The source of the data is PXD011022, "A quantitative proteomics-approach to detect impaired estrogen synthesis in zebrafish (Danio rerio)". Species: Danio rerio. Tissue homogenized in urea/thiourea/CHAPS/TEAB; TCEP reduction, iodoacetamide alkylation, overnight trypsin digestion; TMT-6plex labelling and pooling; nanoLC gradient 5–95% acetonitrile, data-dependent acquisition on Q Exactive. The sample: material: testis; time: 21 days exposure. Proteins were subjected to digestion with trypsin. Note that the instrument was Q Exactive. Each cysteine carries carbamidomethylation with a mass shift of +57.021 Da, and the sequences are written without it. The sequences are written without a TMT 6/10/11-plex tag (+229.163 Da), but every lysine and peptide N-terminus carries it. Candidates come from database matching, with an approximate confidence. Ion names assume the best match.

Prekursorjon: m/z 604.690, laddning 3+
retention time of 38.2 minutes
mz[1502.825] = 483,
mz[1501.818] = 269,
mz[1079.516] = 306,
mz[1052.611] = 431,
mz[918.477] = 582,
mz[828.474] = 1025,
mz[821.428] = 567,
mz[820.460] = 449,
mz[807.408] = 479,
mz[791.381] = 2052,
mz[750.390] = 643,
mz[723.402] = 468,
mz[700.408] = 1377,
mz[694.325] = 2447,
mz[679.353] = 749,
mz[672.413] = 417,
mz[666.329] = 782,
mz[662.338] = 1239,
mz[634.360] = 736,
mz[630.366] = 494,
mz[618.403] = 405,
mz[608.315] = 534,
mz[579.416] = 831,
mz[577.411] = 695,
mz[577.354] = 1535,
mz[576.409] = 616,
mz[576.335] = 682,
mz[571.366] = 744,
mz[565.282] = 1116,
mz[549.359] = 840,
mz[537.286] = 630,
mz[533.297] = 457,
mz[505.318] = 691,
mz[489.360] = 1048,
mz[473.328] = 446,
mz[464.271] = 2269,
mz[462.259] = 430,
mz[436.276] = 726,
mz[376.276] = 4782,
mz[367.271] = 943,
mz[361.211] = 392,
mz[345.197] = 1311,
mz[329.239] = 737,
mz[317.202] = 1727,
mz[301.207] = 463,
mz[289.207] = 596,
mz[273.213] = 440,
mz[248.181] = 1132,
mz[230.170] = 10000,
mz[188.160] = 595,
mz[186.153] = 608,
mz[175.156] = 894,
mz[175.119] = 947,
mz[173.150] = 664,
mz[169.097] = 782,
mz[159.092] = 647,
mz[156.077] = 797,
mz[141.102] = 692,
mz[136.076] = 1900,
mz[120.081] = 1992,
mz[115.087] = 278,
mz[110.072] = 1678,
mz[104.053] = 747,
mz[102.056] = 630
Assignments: 376.276 y1; 367.271 y2++; 317.202 b1; 464.271 b2; 577.354 b3; 289.207 a1; 436.276 a2; 549.359 a3; 120.081 imm F; 159.092 imm W; 230.170 tag ion
Peptide candidates:
1. SFIWNSDKK 0.99
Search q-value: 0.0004; Source protein: Sodium/potassium-transporting ATPase subunit beta (atp1b1a, Q6NYH5); Residues: 13-21; Species: Danio rerio
Further peaks fit a co-eluting peptide: VLEEYQSVEEK (3+), giving 505.318 y2; 571.366 b3; 634.360 y3; 700.408 b4; 820.460 y5